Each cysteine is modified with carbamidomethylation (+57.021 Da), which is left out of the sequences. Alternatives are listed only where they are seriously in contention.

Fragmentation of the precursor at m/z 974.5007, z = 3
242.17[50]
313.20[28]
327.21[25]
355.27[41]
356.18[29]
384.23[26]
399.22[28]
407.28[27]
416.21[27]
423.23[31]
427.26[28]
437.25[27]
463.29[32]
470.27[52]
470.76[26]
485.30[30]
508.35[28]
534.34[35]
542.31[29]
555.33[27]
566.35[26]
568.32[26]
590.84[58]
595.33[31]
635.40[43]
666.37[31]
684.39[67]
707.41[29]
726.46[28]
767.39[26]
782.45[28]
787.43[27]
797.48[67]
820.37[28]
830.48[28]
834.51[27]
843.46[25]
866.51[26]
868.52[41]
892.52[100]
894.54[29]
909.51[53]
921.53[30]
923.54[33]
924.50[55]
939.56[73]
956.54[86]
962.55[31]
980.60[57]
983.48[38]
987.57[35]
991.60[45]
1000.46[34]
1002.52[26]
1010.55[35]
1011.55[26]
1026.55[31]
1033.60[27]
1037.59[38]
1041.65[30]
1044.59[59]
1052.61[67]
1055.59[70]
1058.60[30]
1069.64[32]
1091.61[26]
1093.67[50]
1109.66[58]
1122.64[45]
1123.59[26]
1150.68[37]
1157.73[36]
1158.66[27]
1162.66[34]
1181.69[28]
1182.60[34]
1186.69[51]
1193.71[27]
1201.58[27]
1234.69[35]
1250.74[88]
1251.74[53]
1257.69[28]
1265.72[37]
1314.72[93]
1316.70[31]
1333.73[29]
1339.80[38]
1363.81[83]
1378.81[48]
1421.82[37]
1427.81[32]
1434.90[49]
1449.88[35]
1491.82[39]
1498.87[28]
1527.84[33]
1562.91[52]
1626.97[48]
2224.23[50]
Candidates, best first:
1. TAAPGGGSVSAAIAALGAALGAMVGQM(+15.99)TYGKR: 0.90
Modified residues: oxidation on M27
Chemical formula: C124H209N37O40S2
Calculated mass: 2920.4899 Da
Mass error: -3.3 ppm
Cleavages seen: 12 of 31
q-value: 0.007
From protein: Formimidoyltransferase-cyclodeaminase (FTCD, A0A671YZ77)
Location: 350-381
Species: Sparus aurata
Fragment annotation: 956.54 [y8]; 1055.59 [y9]; 1186.69 [y10]; 1257.69 [y11]; 1314.72 [y12]; 1427.81 [y13]; 1498.87 [y14]; 1626.97 [y16]; 1033.60 [y21++]; 2224.23 [y23]; 1339.80 [y29++]; 1182.60 [b15]; 868.52 [b22++]; 983.48 [b24++]; 437.25 [b6-H2O]; 767.39 [b10-H2O]; 909.51 [b12-H2O]; 1093.67 [b14-H2O]; 427.26 [a6]

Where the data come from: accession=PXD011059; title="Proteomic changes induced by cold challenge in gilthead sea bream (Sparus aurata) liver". Sample organism: Sparus aurata. Sample details: material: liver (pool of three fish); time: t0 (start, 18 °C); medium: experimental feed formulation; setting: recirculating aquaculture system tanks; extract: urea/thiourea/CHAPS protein extract, filter-aided tryptic digest. Digestion of the proteins employed trypsin. The mass spectrometer was Q-Tof Ultima. Low-resolution MS/MS; allow 0.5 m/z on fragment masses.